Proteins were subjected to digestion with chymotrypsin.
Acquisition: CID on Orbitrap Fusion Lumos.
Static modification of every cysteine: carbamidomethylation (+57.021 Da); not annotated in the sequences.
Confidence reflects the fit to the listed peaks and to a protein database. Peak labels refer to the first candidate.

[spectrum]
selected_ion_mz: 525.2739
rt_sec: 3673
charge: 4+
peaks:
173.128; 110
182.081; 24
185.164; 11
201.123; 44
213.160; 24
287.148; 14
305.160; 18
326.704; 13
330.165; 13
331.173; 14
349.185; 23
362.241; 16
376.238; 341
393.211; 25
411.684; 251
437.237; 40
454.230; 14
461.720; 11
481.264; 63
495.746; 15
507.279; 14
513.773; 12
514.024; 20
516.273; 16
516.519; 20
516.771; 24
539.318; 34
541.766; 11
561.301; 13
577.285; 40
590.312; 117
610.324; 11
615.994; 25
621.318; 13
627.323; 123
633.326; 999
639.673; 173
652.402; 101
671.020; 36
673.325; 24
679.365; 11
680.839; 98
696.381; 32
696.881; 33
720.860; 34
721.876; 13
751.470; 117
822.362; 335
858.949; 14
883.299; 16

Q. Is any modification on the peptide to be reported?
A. No, there is none to report.

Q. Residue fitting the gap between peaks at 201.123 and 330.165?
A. Observed difference: 129.042. Matching residue: glutamate (E). Residue mass: 129.043.

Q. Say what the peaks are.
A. 182.08 = y1 +Y, 541.77 = y9^2, 577.29 = y10^2 +A, 720.86 = y13^2 +SSI, 561.30 = y15^3 +IK, 590.31 = y16^3 +S, 633.33 = y17^3 +E, 671.02 = y18^3 +L, 201.12 = b2 +SL, 330.17 = b3 +E, 615.99 = b17^3, 639.67 = b18^3 +A, 173.13 = a2

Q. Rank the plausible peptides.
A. SLESIKSSIAARKPDFDAY
Certainty: confident

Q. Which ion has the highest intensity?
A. The peak at m/z 633.326 is assigned to y17^3, which represents the last 17 residues (ESIKSSIAARKPDFDAY), charge 3+.